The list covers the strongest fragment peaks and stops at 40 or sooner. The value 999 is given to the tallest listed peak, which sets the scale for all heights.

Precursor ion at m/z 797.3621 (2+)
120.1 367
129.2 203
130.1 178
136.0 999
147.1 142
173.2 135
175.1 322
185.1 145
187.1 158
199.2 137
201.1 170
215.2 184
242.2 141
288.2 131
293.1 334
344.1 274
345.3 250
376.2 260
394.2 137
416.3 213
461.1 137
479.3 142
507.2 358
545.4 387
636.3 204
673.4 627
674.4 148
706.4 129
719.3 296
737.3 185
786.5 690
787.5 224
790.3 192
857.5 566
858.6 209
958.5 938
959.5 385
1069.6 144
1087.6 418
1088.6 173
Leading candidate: C[+39.9949]AEYETALQEAGIR, probability 0.75 / none of these, probability 0.25
Precursor neutral mass: 1592.710 Da
Peak labels:
| m/z | ion |
|---|---|
| 136.0 | Imm-Y |
| 175.1 | y1 |
| 187.1 | a2 |
| 215.2 | b2 |
| 288.2 | y2 |
| 344.1 | b3 |
| 345.3 | y3 |
| 416.3 | y4 |
| 479.3 | a4 |
| 507.2 | b4 |
| 545.4 | y5 |
| 636.3 | b5 |
| 673.4 | y6 |
| 674.4 | y6 iso1 |
| 719.3 | b6-H2O |
| 737.3 | b6 |
| 786.5 | y7 |
| 787.5 | y7 iso1 |
| 790.3 | b7-H2O |
| 857.5 | y8 |
| 858.6 | y8 iso1 |
| 958.5 | y9 |
| 959.5 | y9 iso1 |
| 1069.6 | y10-H2O |
| 1087.6 | y10 |
| 1088.6 | y10 iso1 |

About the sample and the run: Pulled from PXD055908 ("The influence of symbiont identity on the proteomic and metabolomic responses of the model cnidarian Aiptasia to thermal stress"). Taxonomy: Exaiptasia diaphana. Recorded for this sample: material: host tissue fraction (symbionts removed). Proteins were digested with trypsin. Recorded with HCD fragmentation (instrument: Orbitrap Fusion Lumos). Expect fragment mass errors of up to 0.5 m/z.